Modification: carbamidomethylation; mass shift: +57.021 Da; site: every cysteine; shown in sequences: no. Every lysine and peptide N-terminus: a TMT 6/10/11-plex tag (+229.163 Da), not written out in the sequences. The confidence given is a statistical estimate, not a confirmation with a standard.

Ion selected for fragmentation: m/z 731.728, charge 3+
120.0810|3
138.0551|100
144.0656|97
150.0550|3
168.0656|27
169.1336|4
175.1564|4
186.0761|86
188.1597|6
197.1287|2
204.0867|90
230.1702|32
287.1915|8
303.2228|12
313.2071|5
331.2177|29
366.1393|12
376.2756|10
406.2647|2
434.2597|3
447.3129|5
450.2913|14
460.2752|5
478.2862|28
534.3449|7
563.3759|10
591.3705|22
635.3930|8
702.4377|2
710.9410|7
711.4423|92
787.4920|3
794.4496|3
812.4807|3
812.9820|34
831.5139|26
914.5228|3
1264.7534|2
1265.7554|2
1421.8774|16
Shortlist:
1. TFIPVTSAK with O-linked sugar of composition HexNAc3Hex1 (+771.291 Da) (unlocalised) - fairly confident
Marked peaks:
immonium F: 120.0810
HexNAc fragment: 138.0551
HexNAc fragment: 144.0656
HexNAc-2H2O: 168.0656
int(PV-CO): 169.1336
HexNAc-H2O: 186.0761
int(PV): 197.1287
HexNAc: 204.0867
intact tag: 230.1702
a1: 303.2228
b1: 331.2177
HexHexNAc: 366.1393
y1: 376.2756
y2: 447.3129
a2: 450.2913
b2-H2O: 460.2752
b2: 478.2862
y3: 534.3449
a3: 563.3759
b3: 591.3705
y4: 635.3930
Y0^2+: 711.4423
b5: 787.4920
Y1^2+: 812.9820
y6: 831.5139
Y0: 1421.8774

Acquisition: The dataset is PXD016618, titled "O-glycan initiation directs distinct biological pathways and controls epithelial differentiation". Origin (species): Homo sapiens. The protease here was trypsin.